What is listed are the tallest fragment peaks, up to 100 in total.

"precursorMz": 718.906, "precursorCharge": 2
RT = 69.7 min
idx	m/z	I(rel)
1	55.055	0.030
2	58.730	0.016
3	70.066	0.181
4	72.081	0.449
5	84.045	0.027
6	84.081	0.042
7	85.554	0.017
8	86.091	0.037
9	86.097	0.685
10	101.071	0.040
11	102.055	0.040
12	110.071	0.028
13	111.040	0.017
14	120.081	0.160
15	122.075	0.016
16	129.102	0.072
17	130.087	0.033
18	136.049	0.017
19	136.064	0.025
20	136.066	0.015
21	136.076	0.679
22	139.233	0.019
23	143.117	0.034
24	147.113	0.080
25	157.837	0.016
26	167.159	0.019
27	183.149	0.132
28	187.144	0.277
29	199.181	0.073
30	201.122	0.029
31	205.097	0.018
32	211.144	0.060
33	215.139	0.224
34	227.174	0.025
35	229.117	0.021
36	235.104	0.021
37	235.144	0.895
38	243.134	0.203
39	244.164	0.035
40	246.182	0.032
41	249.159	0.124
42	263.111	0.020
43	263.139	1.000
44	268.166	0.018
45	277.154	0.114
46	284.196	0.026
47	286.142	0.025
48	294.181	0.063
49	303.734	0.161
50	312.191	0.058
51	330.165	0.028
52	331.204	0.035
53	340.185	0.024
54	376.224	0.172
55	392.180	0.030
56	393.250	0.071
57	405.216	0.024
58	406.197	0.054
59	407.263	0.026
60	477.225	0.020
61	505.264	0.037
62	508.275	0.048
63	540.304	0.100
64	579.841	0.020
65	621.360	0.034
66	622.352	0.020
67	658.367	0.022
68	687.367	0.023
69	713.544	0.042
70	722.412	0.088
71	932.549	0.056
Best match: VYLEPITLDFVK - 99%
Molecular formula: C70H109N13O19 | Monoisotopic mass: 1435.7963 Da | Share of listed intensity explained: 86% | Bonds covered: 9 of 11 | Source protein: Carbamoyl phosphate synthase large chain (carB, A0ABM9MYW1) | Observed mass: 1435.797 Da | Residues the ladder does not order: V1-Y2, P5-I6
Fragment matches:
* 147.11 = y1
* 246.18 = y2
* 393.25 = y3
* 508.28 = y4
* 621.36 = y5
* 722.41 = y6
* 932.55 = y8
* 263.14 = b2
* 376.22 = b3
* 505.26 = b4
* 129.10 = y1-H2O
* 130.09 = y1-NH3
* 235.14 = a2
* 183.15 = PI-CO internal
* 187.14 = IT-CO internal
* 201.12 = LD-CO internal
* 211.14 = PI internal
* 215.14 = IT internal
* 229.12 = LD internal
* 243.13 = LE internal
* 249.16 = YL-CO internal
* 277.15 = YL internal
* 294.18 = PIT-H2O internal
* 312.19 = PIT internal
* 330.17 = TLD internal
* 340.19 = LEP internal
* 406.20 = YLE internal
* 540.30 = PITLD internal
* 687.37 = PITLDF internal
* 70.07 = imm P
* 72.08 = imm V
* 84.05 = imm E-H2O
* 84.08 = imm K-NH3
* 86.10 = imm L/I
* 102.06 = imm E
* 120.08 = imm F
* 136.08 = imm Y

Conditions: Sample source (organism): Fructobacillus tropaeoli. The study examines how the lactic acid bacterium Fructobacillus tropaeoli CRL 2034 makes selenoproteins. Cells were grown with 0 or 5 ppm selenium, and their cell-free extracts were separated by size-exclusion chromatography with selenium detection by ICP-MS. The main selenium peak was then digested and analysed by shotgun proteomics. The digest was prepared with trypsin. Instrument used: Q Exactive HF. Fragmentation used: HCD.